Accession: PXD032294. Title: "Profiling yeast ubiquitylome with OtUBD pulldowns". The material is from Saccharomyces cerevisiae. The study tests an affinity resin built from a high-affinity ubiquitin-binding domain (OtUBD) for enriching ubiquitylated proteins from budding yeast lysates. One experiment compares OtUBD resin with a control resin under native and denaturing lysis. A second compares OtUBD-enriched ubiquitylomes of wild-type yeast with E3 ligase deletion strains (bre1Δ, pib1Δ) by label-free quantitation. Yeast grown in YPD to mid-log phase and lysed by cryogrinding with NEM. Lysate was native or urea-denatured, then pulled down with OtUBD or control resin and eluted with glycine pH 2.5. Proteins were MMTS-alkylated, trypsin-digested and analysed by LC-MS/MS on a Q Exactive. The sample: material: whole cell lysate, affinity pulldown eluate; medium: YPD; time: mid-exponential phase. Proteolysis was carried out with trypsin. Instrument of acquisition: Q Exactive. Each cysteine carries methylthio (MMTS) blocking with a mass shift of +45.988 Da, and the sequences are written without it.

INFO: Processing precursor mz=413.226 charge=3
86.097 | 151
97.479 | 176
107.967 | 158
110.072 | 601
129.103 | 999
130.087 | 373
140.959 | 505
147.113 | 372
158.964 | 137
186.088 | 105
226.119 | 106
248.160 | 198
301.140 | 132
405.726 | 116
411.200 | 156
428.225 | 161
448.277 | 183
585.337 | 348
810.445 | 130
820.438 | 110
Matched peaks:
  147.113 y1+
  248.160 y2+
  448.277 y4+
  585.337 y5+
  810.445 y7+
  405.726 y7++
  428.225 b4+
  129.103 y1-H2O+
  130.087 y1-NH3+
  411.200 b4-NH3+
  186.088 internal-AN
  226.119 internal-PQ
  86.097 L/I immonium
  110.072 H immonium
What it could be:
#1 KANNPQHSITK 0.99
Modified residues: none; Molecular formula: C52H88N18O17; Explained intensity: 77%; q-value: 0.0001; Neutral mass: 1236.656 Da